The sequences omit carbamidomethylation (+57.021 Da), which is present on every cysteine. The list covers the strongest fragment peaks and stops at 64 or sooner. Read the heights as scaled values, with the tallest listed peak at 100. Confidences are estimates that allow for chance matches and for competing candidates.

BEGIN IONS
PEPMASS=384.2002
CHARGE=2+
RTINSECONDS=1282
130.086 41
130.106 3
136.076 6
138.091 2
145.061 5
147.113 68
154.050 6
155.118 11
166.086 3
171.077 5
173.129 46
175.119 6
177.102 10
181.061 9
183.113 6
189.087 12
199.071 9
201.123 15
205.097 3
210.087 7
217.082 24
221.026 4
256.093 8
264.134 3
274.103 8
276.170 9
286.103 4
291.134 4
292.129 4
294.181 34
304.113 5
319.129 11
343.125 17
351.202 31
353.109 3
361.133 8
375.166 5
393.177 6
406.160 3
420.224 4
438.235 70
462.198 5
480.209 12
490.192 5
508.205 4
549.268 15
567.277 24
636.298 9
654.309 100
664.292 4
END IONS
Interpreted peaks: 147.113 y1, 294.181 y2, 351.202 y3, 438.235 y4, 567.277 y5, 654.309 y6, 201.123 b2, 130.086 y1-NH3, 276.170 y2-H2O, 420.224 y4-H2O, 549.268 y5-H2O, 636.298 y6-H2O, 183.113 b2-H2O, 173.129 a2, 145.061 int(SG), 177.102 int(GF-CO), 189.087 int(SE-CO), 199.071 int(SE-H2O), 205.097 int(GF), 217.082 int(SE), 256.093 int(ESG-H2O), 274.103 int(ESG), 286.103 int(SES-H2O), 292.129 int(SGF), 304.113 int(SES), 361.133 int(SESG)
Best candidate: LSESGFK 0.99
Calculated monoisotopic mass: 766.3861 Da
Cleavages seen: 6 of 6
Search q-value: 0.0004
Taxon: Equus caballus
Neutral mass: 766.386 Da

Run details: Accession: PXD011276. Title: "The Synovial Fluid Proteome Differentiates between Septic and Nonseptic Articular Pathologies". Sampled organism(s): Equus caballus. The sample: material: synovial fluid; health: osteochondrosis; extract: ProteoMiner low-abundance protein enrichment, on-bead tryptic digest. The proteins had been digested by trypsin. Instrument for these spectra: Q Exactive.